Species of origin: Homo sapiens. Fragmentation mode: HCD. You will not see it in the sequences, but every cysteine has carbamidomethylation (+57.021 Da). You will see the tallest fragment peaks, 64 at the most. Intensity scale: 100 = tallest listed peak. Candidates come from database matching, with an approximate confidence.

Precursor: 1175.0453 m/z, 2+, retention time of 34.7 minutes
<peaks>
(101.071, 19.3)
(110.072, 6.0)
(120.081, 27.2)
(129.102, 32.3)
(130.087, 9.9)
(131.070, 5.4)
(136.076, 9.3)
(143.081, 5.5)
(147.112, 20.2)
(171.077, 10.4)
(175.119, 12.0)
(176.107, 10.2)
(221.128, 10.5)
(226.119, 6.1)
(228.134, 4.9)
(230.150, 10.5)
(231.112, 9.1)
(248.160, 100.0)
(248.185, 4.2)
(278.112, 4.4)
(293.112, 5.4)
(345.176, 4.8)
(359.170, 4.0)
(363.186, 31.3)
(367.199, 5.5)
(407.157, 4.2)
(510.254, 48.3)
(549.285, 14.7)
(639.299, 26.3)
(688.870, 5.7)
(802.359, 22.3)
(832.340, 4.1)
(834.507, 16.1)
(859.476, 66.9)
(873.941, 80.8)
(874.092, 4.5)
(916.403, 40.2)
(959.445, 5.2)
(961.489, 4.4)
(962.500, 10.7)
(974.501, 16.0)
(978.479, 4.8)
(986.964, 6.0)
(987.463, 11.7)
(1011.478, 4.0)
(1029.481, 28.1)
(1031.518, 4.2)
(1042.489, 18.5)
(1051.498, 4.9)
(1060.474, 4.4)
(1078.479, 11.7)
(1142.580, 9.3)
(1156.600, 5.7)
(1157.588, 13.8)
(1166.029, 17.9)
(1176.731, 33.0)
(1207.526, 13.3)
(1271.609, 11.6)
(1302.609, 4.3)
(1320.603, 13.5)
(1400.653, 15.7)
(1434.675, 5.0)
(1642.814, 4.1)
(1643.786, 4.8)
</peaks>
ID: FTQGSGENKEEIINYEFDTK, probability 99%
Calculated mass: 2348.0808 Da
Precursor mass error: -2.0 ppm
Cleavages seen: 13 of 19
Source protein: Signal peptide peptidase (HM13, Q8TCT9)
Position in protein: 142-161
Order taken from the database: F1-Q3, G4-E7, N8-K9
Peak identities:
- imm(Q), 101.07
- imm(F), 120.08
- y_1-H2O, 129.10
- y_1-NH3, 130.09
- imm(Y), 136.08
- y_1, 147.11
- a_2, 221.13
- int IN, 228.13
- y_2-H2O, 230.15
- b_2-H2O, 231.11
- y_2, 248.16
- int NY, 278.11
- int YE, 293.11
- y_3-H2O, 345.18
- b_3-H2O, 359.17
- y_3, 363.19
- int NYE, 407.16
- y_4, 510.25
- y_5, 639.30
- y_6, 802.36
- y_7, 916.40
- y_17(2+), 986.96
- y_17(2+) isotope, 987.46
- y_8-H2O, 1011.48
- y_8, 1029.48
- y_18-NH3(2+), 1042.49
- b_10-H2O, 1060.47
- b_10, 1078.48
- y_9, 1142.58
- prec-H2O(2+), 1166.03
- b_11, 1207.53
- y_10, 1271.61
- b_12-H2O, 1302.61
- b_12, 1320.60
- y_11, 1400.65
- y_13, 1642.81